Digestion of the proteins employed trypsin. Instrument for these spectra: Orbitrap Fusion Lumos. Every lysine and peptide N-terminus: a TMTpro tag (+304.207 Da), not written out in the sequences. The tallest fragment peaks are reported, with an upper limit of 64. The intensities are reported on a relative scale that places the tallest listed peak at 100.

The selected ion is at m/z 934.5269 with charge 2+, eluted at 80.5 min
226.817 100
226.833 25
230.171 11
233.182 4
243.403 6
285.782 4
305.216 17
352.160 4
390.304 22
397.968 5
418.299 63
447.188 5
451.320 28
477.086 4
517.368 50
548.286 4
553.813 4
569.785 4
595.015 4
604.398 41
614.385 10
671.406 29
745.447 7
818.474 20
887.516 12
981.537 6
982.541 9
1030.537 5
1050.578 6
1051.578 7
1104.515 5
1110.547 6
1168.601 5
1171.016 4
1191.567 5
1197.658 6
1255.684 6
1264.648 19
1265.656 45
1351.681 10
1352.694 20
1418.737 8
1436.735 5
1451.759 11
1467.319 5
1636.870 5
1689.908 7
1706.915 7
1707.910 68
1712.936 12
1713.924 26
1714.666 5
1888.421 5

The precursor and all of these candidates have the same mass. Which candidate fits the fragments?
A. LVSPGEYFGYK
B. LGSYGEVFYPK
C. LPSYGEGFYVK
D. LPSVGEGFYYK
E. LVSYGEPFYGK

A, that is, LVSPGEYFGYK.

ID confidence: very strong, 99%
Ion assignments: 451.320 -> y1; 614.385 -> y2; 671.406 -> y3; 818.474 -> y4; 981.537 -> y5; 1264.648 -> y8; 1351.681 -> y9; 418.299 -> b1; 517.368 -> b2; 604.398 -> b3; 887.516 -> b6; 1050.578 -> b7; 1197.658 -> b8; 390.304 -> a1; 447.188 -> int. PGEY; 305.216 -> cleaved tag; 1051.578 -> b7 M+1